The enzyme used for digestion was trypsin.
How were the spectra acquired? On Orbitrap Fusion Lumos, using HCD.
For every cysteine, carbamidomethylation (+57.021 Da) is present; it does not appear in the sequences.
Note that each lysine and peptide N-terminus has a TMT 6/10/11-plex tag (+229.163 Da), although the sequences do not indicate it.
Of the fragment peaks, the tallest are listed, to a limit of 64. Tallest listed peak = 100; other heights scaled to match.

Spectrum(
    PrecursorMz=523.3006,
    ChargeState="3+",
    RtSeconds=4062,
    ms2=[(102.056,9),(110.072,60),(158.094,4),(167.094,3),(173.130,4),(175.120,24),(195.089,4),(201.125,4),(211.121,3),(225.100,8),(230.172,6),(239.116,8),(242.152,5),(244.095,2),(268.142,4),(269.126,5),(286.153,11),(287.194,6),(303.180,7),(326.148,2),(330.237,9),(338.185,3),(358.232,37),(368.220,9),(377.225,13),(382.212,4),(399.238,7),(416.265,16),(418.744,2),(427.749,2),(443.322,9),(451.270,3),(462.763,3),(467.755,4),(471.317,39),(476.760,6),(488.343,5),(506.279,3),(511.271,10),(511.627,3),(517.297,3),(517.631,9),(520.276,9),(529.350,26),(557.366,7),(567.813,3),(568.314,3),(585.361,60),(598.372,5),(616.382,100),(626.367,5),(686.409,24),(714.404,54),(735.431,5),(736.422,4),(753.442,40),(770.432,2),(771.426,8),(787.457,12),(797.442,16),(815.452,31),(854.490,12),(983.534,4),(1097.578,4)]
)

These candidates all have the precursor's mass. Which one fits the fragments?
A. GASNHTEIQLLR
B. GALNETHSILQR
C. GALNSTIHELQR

B: GALNETHSILQR. Ion matches (b and y): 5 for A, 19 for B and 9 for C.

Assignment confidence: 99%
Interpreted peaks: 175.120 y1, 303.180 y2, 416.265 y3, 529.350 y4, 616.382 y5, 753.442 y6, 377.225 y6++, 854.490 y7, 427.749 y7++, 983.534 y8, 1097.578 y9, 287.194 b1, 358.232 b2, 471.317 b3, 585.361 b4, 714.404 b5, 815.452 b6, 476.760 b7++, 520.276 b8++, 158.094 y1-NH3, 286.153 y2-NH3, 399.238 y3-NH3, 598.372 y5-H2O, 735.431 y6-H2O, 736.422 y6-NH3, 368.220 y6-H2O++, 418.744 y7-H2O++, 797.442 b6-H2O, 467.755 b7-H2O++, 511.271 b8-H2O++, 567.813 b9-H2O++, 330.237 a2, 443.322 a3, 557.366 a4, 686.409 a5, 787.457 a6, 517.297 precursor-H2O+++, 173.130 int(SI-CO), 201.125 int(SI), 211.121 int(TH-CO), 225.100 int(HS), 239.116 int(TH), 242.152 int(LQ), 244.095 int(NE), 326.148 int(THS), 338.185 int(HSI), 451.270 int(HSIL), 102.056 imm(E), 110.072 imm(H), 230.172 tag ion, 568.314 b9-H2O++ 13C